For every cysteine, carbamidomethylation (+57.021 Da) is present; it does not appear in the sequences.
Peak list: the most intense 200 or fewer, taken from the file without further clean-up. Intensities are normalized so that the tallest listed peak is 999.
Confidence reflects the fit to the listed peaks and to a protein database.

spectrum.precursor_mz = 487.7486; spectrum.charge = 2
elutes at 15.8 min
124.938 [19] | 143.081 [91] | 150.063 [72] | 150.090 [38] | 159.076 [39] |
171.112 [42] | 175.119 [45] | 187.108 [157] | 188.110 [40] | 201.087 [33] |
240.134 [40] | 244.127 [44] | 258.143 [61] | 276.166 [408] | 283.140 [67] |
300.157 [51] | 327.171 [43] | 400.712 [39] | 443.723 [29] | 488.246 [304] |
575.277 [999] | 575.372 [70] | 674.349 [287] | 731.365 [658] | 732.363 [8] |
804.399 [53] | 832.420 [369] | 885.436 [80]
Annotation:
  175.119 y1
  276.166 y2
  575.277 y5
  674.349 y6
  731.365 y7
  832.420 y8
  143.081 b2
  244.127 b3
  885.436 y9-H2O
  443.723 y9-NH3^2
  283.140 b4-H2O
  159.076 internal TG
  187.108 internal VS
  240.134 internal TGV-H2O
  258.143 internal TGV
  188.110 internal VS iso1
  732.363 y7 iso1
Best candidate: AATGVSPDTR, 0.99
Modified residues: none
Monoisotopic mass: 973.4829 Da
Error: -0.2 ppm
Matched intensity: 82%
Bonds covered: 6 of 9
Taxon: Schaalia odontolytica
Precursor neutral mass: 973.483 Da
Cleavage: one end was not made by the enzyme
Order not shown by the fragments: S6-D8

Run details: The sample material stems from Schaalia odontolytica. Conditions of this sample: material: cell wall; medium: brain heart infusion (BHI) broth; time: 24 h growth; extract: mutanolysin-released cell wall proteins. Proteolysis was carried out with trypsin. Acquired on Orbitrap Fusion.